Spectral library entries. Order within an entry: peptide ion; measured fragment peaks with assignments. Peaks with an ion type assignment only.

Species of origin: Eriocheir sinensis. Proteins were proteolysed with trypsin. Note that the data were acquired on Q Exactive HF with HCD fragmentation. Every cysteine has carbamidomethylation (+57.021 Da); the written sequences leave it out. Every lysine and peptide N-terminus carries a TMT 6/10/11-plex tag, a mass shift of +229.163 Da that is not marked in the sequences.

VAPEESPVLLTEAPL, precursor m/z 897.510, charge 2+
102.055 17 <immonium E>
141.102 25 <internal-AP-CO>
169.097 48 <internal-AP>
169.134 77 <internal-PV-CO>
185.092 14 <internal-SP>
197.128 121 <internal-PV>
199.180 24 <internal-LL-CO>
203.103 14 <internal-TE-CO>
213.087 16 <internal-TE-H2O>
215.139 37 <internal-LT>
227.175 21 <internal-LL>
229.155 1000 <y2+>
230.170 43 <intact tag>
231.097 53 <internal-TE>
284.160 20 <internal-SPV>
300.192 94 <y3+>
301.243 23 <a1+>
302.134 38 <internal-TEA>
310.212 161 <internal-PVL>
328.222 23 <internal-LLT>
329.238 65 <b1+>
397.245 13 <internal-SPVL>
400.275 164 <b2+>
415.218 17 <internal-LTEA>
423.296 14 <internal-PVLL>
443.177 14 <internal-PEES>
626.371 61 <b4+>
639.297 13 <internal-PEESPV>
727.417 13 <a5+>
755.413 144 <b5+>
814.451 20 <a6+>
824.435 189 <b6-H2O+>
842.445 340 <b6+>
939.499 13 <b7+>
1010.570 40 <a8+>
1038.566 338 <b8+>
1123.656 23 <a9+>
1151.651 183 <b9+>
1264.735 84 <b10+>
1347.779 13 <b11-H2O+>
1365.781 22 <b11+>
1476.811 21 <b12-H2O+>
1494.824 70 <b12+>
1565.861 69 <b13+>
Chance of being right: 0.99